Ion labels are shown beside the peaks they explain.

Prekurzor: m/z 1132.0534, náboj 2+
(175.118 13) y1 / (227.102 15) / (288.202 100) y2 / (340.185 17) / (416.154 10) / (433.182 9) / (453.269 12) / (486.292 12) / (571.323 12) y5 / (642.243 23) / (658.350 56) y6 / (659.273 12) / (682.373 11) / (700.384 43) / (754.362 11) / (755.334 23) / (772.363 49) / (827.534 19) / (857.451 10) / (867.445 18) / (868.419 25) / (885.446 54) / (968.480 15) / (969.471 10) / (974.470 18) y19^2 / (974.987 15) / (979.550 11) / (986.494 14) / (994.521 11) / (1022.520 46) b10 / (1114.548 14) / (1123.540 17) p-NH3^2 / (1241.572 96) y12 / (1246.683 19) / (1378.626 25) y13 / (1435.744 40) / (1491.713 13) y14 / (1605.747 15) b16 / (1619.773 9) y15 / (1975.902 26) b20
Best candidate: SIDSAGIQLHPGENADSPADIR
How sure: fairly high
Modified residues: none
Chemical formula: C94H151N29O36
Monoisotopic mass: 2262.0877 Da
Error: +2.0 ppm
Explained intensity: 46%
Neutral mass: 2262.092 Da

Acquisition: Organism: Homo sapiens. Conditions of this sample: strain: K562; treatment: none (nuclear proteome); extract: nuclear extract, FASP digest; method: label-free, SAX fractionation; fraction: SAX pH 11. Fragmentation type: HCD.